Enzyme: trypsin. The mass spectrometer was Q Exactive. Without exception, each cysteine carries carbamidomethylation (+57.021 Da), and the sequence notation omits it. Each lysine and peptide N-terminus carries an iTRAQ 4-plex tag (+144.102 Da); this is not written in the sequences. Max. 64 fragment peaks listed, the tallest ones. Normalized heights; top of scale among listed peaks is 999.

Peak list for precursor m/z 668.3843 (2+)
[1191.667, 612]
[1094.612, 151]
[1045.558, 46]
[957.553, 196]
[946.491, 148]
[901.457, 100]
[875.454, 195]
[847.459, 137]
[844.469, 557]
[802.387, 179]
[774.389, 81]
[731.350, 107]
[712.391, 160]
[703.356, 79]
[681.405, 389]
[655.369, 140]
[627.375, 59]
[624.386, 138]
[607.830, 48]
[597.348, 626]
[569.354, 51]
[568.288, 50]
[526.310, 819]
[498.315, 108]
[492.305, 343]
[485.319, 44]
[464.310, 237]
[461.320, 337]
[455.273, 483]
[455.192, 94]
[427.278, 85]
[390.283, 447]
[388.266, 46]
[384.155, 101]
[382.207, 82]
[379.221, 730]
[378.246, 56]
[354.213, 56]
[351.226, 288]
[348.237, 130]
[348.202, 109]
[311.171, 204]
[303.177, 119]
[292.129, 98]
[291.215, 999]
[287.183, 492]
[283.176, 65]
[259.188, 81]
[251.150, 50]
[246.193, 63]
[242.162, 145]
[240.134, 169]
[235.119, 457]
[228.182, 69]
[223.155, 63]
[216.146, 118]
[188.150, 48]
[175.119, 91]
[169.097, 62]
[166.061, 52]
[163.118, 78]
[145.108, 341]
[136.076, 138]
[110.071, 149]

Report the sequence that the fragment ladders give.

At charge 2+, a precursor m/z of 668.3843 gives a neutral mass of 1334.754 Da.

Take water plus a proton (19.018) as the start and read the y series from the C-terminus:
y1 291.215: +272.197 = K(+144.10)
y2 390.283: +99.068 = V
y3 461.320: +71.037 = A
y4 624.386: +163.066 = Y
y5 681.405: +57.019 = G
y6 844.469: +163.064 = Y
y7 957.553: +113.084 = L/I
y8 1094.612: +137.059 = H
Between the last y ion and the whole peptide (MH+): 241.15 = P with the terminal +144.10

We read the b series from the N-terminus, starting from a proton (1.007):
b1 242.162: +241.155 = P with the terminal +144.10
b2 379.221: +137.059 = H
b3 492.305: +113.084 = L/I
b4 655.369: +163.064 = Y
b5 712.391: +57.022 = G
b6 875.454: +163.063 = Y
b7 946.491: +71.037 = A
b8 1045.558: +99.067 = V
From the last b ion up to MH+ less water: 272.19 = K(+144.10)

The matching peptide is PHIYGYAVK; 1334.759 Da is its calculated mass. Caveat: nothing in these steps tells L from I.

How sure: 99%
Peaks accounted for:
  291.215 y1
  390.283 y2
  461.320 y3
  624.386 y4
  681.405 y5
  844.469 y6
  957.553 y7
  1094.612 y8
  242.162 b1
  379.221 b2
  492.305 b3
  655.369 b4
  712.391 b5
  875.454 b6
  946.491 b7
  1045.558 b8
  351.226 a2
  464.310 a3
  627.375 a4
  847.459 a6
  223.155 internal HI-CO
  251.150 internal HI
  292.129 internal GYA
  384.155 internal YGY
  455.192 internal YGYA
  110.071 immonium H
  136.076 immonium Y
  145.108 whole tag